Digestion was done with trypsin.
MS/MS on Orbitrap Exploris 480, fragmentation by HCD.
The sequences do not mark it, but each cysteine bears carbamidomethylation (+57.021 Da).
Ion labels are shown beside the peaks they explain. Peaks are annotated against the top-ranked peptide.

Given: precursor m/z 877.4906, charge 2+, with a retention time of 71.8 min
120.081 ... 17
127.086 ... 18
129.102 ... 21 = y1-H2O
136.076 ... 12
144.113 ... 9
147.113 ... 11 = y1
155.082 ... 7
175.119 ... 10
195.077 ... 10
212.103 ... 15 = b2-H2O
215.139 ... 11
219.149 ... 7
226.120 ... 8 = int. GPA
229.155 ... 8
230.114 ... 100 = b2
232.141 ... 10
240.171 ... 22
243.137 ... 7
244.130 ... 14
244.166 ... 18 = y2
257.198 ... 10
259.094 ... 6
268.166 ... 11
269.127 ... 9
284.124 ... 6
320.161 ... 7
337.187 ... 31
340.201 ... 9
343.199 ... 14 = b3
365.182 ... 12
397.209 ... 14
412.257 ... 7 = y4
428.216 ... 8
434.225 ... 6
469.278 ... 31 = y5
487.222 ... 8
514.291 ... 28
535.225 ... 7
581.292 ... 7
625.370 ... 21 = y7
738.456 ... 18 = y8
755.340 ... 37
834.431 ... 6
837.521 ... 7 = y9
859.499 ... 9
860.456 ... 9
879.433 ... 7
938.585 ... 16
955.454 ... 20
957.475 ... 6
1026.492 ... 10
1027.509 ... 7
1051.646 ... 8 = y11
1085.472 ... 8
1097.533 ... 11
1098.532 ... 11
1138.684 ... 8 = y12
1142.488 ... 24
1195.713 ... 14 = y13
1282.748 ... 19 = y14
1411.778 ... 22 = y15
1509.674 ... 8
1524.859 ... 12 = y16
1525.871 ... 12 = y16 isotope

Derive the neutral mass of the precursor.
Applying (m/z − 1.00728) × 2 yields 1752.967 Da.

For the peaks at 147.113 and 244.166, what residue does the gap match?
The peaks are 97.053 apart, matching proline (P) with residue mass 97.053.

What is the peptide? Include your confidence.
TQIESGSLTVLGVGPAPK (high, 99%)

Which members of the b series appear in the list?
b2 and b3.

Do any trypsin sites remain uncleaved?
Zero missed sites.